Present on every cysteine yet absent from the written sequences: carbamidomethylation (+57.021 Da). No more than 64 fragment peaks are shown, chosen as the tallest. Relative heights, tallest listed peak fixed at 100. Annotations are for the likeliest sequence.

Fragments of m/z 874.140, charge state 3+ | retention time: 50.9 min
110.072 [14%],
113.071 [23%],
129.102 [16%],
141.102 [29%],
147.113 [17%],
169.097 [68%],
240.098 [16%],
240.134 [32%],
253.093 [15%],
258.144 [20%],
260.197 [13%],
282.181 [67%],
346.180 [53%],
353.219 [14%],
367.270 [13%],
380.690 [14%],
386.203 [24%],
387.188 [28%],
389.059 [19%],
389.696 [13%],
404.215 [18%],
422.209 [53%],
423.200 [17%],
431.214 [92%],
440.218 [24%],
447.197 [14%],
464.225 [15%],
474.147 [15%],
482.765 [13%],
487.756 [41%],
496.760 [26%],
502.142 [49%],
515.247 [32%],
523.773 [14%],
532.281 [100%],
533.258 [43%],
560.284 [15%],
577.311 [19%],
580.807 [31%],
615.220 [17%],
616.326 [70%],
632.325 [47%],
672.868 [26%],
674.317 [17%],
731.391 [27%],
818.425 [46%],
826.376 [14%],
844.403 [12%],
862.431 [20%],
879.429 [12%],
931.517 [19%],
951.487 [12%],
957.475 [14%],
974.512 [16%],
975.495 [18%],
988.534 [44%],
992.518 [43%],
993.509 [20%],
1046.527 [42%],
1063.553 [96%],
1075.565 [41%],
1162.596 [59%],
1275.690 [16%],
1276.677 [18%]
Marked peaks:
147.113,y(1) +K
404.215,y(3) +QE
533.258,y(4) +E
632.325,y(5) +V
731.391,y(6) +V
818.425,y(7) +S
931.517,y(8) +L
988.534,y(9) +G
1075.565,y(10) +S
1162.596,y(11) +S
1275.690,y(12) +I
993.509,b(9)
129.102,y(1)-H2O
258.144,y(2)-H2O
386.203,y(3)-H2O
387.188,y(3)-NH3
515.247,y(4)-H2O
447.197,b(4)-H2O
560.284,b(5)-H2O
975.495,b(9)-H2O
1046.527,b(10)-H2O
523.773,b(10)-H2O²⁺
240.134,int APA
282.181,int IAP
353.219,int IAPA
110.072,imm(H)
Best candidate: [Acetyl]-AVDHINSTIAPALISSGLSVVEQEK, probable
Elemental formula: C114H190N30O40 | Calculated monoisotopic mass: 2619.3756 Da | Intensity explained: 39% | Bonds covered: 12 of 24 | Protein match: Gamma-enolase (ENO2, P09104) | Residues: 65-89 | Neutral mass: 2619.398 Da | Residues whose order the peaks leave open: A1-I9, A10-L13, Q23-E24

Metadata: Sample source (organism): Homo sapiens. Protease: trypsin. Frag. method: HCD.